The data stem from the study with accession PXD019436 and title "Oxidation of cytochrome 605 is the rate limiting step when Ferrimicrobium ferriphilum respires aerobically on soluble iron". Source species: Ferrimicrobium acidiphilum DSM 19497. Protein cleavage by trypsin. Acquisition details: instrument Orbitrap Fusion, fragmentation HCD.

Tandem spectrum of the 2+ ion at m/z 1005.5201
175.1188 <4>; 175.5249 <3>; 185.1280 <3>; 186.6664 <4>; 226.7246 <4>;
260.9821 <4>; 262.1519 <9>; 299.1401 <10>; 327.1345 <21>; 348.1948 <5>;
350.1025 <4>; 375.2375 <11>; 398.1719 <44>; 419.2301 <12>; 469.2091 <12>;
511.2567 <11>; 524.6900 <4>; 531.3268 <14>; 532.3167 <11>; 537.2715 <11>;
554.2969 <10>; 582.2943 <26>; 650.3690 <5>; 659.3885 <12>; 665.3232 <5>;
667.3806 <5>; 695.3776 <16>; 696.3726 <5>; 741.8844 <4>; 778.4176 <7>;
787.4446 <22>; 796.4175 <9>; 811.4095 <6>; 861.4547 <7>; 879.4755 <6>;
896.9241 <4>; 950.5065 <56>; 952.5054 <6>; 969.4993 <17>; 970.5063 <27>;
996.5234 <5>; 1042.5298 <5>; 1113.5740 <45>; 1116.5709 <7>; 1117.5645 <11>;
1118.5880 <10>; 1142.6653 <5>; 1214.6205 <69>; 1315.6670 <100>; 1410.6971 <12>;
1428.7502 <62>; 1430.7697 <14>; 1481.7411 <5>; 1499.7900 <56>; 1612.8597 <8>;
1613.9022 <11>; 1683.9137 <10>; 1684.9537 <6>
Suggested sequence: YYALALTTYYQQGVLSR, 99%
Calculated monoisotopic mass: 2009.0258 Da; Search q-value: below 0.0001; Source protein: DUF8094 domain-containing protein (FEAC_28360, A0A0D8FQL1); Order taken from the database: G13-V14
Peaks accounted for:
m/z 175.1188: y1
m/z 185.1280: internal AL
m/z 262.1519: y2
m/z 299.1401: a2
m/z 327.1345: b2
m/z 348.1948: internal YAL
m/z 375.2375: y3
m/z 398.1719: b3
m/z 419.2301: internal YALA
m/z 511.2567: b4
m/z 531.3268: y5
m/z 554.2969: a5
m/z 582.2943: b5
m/z 659.3885: y6
m/z 667.3806: a6
m/z 695.3776: b6
m/z 741.8844: y13-NH3 2+
m/z 778.4176: b7-H2O
m/z 787.4446: y7
m/z 950.5065: y8
m/z 996.5234: p-H2O 2+
m/z 1042.5298: b9-H2O
m/z 1113.5740: y9
m/z 1214.6205: y10
m/z 1315.6670: y11
m/z 1428.7502: y12
m/z 1499.7900: y13
m/z 1683.9137: y15